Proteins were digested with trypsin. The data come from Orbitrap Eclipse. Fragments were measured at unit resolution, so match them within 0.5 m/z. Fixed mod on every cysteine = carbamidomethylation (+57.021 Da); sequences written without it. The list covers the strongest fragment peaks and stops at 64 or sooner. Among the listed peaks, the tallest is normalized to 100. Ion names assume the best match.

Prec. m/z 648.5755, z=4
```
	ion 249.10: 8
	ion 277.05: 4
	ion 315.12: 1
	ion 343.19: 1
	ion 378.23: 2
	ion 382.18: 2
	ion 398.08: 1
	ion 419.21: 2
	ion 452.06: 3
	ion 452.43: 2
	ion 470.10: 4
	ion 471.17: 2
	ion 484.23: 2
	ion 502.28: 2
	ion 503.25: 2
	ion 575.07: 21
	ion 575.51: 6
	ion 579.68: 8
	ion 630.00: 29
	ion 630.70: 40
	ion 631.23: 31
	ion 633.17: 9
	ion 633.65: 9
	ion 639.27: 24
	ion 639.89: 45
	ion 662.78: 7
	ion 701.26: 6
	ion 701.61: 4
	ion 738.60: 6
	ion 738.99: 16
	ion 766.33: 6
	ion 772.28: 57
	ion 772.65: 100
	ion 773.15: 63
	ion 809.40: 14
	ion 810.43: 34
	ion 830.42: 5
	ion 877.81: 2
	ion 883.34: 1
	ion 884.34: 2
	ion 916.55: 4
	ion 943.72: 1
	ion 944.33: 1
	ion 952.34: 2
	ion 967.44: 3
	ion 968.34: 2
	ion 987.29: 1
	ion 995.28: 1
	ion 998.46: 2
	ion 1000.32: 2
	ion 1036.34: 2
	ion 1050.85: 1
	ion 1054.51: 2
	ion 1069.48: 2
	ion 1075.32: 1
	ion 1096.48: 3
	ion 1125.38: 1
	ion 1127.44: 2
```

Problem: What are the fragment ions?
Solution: 662.78 y16³⁺ | 701.26 y17³⁺ +D | 738.99 y18³⁺ +L | 772.65 y19³⁺ +T | 810.43 y20³⁺ +L | 277.05 b2 +YL | 575.51 y5-H2O | 633.17 b10-NH3²⁺ | 249.10 a2

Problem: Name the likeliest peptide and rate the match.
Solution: YLTLDQEFDRKDDDMLLHPVK
Reliability: 99%